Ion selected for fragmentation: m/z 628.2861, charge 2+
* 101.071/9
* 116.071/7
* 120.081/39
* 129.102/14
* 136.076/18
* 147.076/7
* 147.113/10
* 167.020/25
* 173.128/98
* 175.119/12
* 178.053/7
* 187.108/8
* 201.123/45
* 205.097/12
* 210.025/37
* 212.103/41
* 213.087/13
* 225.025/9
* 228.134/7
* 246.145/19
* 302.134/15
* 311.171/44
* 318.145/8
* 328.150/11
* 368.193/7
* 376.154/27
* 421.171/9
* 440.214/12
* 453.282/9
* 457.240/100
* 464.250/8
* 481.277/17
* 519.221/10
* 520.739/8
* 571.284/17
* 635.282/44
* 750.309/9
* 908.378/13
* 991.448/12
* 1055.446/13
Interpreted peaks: 175.119 [y1 +R], 635.282 [y5], 318.145 [y5++], 750.309 [y6 +D], 908.378 [y8 +GT], 1055.446 [y9 +F], 201.123 [b2 +TV], 571.284 [y5-CH4SO], 991.448 [y9-CH4SO], 519.221 [y9-H2O++], 173.128 [a2], 421.171 [FGTD internal], 120.081 [immonium F]
First choice: TVFGTDPDM[Oxidation]TR, 99%
PTMs: oxidation on M9
Molecular formula: C52H82N14O20S
Matched intensity: 39%
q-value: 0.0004

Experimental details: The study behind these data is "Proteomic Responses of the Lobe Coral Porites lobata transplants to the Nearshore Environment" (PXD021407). The sample originates from Porites lobata. Reciprocal transplant experiment with lobe coral colonies from a polluted nearshore site and a less polluted offshore site, testing whether the populations are locally adapted. Fragments of three colonies per population were back- or cross-transplanted for 30 days (4 origin-by-site treatments) and the coral host proteome was compared. Recorded for this sample: material: coral fragment; extract: host S9 post-mitochondrial protein fraction, tryptic digest. Enzyme: trypsin. The fragmentation method was HCD, and the measurements were made on Q Exactive.